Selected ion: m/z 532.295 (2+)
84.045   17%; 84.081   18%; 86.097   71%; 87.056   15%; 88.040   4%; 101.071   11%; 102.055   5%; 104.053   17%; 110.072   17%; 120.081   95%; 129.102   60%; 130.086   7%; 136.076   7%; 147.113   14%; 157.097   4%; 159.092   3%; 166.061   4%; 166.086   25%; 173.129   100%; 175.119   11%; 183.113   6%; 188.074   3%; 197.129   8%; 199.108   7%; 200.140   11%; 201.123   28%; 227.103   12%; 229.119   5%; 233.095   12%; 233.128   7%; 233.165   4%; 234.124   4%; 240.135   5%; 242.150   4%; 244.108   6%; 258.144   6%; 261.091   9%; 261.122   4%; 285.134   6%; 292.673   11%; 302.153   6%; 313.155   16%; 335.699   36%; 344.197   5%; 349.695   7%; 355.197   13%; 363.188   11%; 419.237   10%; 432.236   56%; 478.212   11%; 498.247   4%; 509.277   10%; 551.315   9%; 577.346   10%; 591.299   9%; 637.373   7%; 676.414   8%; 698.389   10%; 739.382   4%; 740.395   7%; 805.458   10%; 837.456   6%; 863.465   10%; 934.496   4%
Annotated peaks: 166.086 y1 +F, 313.155 y2 +F, 509.277 y4 +PV, 637.373 y5 +K, 863.465 y7 +PE, 432.236 y7++, 201.123 b2 +SL, 183.113 b2-H2O, 173.129 a2, 197.129 int(PV), 199.108 int(PE-CO), 227.103 int(PE), 240.135 int(EK-H2O), 258.144 int(EK), 344.197 int(PVF), 355.197 int(PEK), 551.315 int(PEKPV), 698.389 int(PEKPVF), 84.045 immonium E-H2O, 84.081 immonium K-NH3, 86.097 immonium L/I, 102.055 immonium E, 120.081 immonium F
Best candidate: SLPEKPVFF, probable
Mods: none; Molecular formula: C53H78N10O13; Calculated monoisotopic mass: 1062.5750 Da; Matched intensity: 57%; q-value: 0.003; Protein match: Peptidase M14 domain-containing protein (NEMVEDRAFT_v1g98336, A7RYY0); Residues: 138-146; Organism: Nematostella vectensis; Order not shown by the fragments: S1-L2, P3-E4, P6-V7

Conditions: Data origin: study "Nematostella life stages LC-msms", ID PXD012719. Taxon: Nematostella vectensis. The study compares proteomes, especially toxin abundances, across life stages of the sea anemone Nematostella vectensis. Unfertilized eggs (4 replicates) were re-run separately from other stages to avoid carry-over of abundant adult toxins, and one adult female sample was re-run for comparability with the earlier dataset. Cleaved with trypsin. Fragmentation: HCD; instrument: Q Exactive.